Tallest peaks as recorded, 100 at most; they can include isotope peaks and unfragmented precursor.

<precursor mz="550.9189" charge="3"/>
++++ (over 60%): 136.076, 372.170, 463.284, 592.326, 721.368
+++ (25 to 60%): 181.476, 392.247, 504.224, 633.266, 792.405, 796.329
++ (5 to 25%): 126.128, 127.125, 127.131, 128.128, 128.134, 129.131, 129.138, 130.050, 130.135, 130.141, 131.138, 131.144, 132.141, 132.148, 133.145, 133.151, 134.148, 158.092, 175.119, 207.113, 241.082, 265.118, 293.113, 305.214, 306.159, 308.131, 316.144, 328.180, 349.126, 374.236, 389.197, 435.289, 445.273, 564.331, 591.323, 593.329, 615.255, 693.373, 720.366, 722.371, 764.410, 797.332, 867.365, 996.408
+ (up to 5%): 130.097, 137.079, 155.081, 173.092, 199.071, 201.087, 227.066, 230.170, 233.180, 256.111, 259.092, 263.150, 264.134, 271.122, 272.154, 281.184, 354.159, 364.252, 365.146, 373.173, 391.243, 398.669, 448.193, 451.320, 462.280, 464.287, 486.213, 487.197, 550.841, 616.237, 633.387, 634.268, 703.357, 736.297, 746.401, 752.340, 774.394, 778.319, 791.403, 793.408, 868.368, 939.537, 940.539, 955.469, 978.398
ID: (tmtpro)-SAEEAYEEMMR selected as M+1 (confidence 0.99)
Modified residues: a TMTpro tag on the N-terminus | Calculated monoisotopic mass: 1648.7397 Da | Matched intensity: 63% | Bond coverage: 8 of 10 | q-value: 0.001 | Neutral mass: 1649.735 Da (M+1 peak) | Order not fixed by the main ion series: E7-M9
Annotation: reporter ion 126.128, reporter ion 127.125, reporter ion 127.131, reporter ion 128.128, reporter ion 128.134, reporter ion 129.131, reporter ion 129.138, reporter ion 130.135, reporter ion 130.141, reporter ion 131.138, reporter ion 131.144, reporter ion 132.141, reporter ion 132.148, reporter ion 133.145, reporter ion 133.151, reporter ion 134.148, immonium Y 136.076, immonium Y 13C 137.079, y1-NH3+ 158.092, int(AE-CO) 173.092, y1+ 175.119, int(AE) 201.087, int(EE-H2O) 241.082, int(EE) 259.092, int(YE-CO) 265.118, int(YE) 293.113, cleaved tag 305.214, y2+ 306.159, a1+ 364.252, b1+ 392.247, a2+ 435.289, b2-H2O+ 445.273, b2+ 463.284, b2+ 13C 464.287, a3+ 564.331, b3+ 592.326, b3+ 13C 593.329, a4+ 693.373, b4-H2O+ 703.357, b4+ 721.368, b4+ 13C 722.371, a5+ 764.410, b5-H2O+ 774.394, b5+ 792.405, b5+ 13C 793.408, b6+ 955.469

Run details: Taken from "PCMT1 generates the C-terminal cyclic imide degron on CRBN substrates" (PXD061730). Organisms in this study: Homo sapiens and Mus musculus. Sample details: run type: fraction series; material: hippocampus; tmt channels: wild type and Crbn knockout mice (4 each); fraction: 7. Protease: trypsin. Spectra were acquired by HCD fragmentation; the instrument was Orbitrap Eclipse.